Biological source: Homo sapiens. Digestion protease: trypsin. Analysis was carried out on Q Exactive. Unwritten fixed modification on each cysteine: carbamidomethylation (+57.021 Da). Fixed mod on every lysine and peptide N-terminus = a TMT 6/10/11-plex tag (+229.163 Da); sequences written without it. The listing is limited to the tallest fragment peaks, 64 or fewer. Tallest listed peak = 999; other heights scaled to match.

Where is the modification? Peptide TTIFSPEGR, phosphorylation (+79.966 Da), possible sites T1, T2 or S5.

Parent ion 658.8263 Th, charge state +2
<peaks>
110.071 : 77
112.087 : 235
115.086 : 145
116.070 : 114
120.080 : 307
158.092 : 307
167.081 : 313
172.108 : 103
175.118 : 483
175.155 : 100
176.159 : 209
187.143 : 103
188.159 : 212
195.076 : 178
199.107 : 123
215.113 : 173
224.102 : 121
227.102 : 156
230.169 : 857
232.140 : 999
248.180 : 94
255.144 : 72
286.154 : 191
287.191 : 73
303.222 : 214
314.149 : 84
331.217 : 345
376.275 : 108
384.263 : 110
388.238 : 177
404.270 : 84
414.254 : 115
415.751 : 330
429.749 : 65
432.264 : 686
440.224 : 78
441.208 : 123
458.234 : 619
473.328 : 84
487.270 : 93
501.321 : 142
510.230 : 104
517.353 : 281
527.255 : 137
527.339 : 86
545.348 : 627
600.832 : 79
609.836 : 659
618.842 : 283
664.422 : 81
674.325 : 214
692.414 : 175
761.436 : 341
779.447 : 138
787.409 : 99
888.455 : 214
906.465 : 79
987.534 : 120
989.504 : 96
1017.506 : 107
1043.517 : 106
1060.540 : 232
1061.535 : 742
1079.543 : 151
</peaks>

TTIFS(ph)PEGR, with S5 as the site. The signal assigned to b2 at 432.264, b3 at 545.348 and b4 at 692.414 is compatible with S5 and not with T2. On the basis of b1 at 331.217, b2 at 432.264 and b3 at 545.348, the site that fits is S5, not T1.

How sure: 99%
Peaks accounted for: 175.118: y1 +R, 232.140: y2 +G, 458.234: y4 +PE, 331.217: b1 +T, 432.264: b2 +T, 545.348: b3 +I, 692.414: b4 +F, 158.092: y1-NH3, 215.113: y2-NH3, 440.224: y4-H2O, 441.208: y4-NH3, 527.255: y5-H3PO4, 674.325: y6-H3PO4, 787.409: y7-H3PO4, 888.455: y8-H3PO4, 414.254: b2-H2O, 527.339: b3-H2O, 761.436: b5-H3PO4, 987.534: b7-H3PO4, 303.222: a1, 404.270: a2, 517.353: a3, 664.422: a4, 609.836: parent-H3PO4 2+, 199.107: internal PE-CO, 227.102: internal PE, 112.087: Imm-R-NH3, 120.080: Imm-F, 230.169: intact tag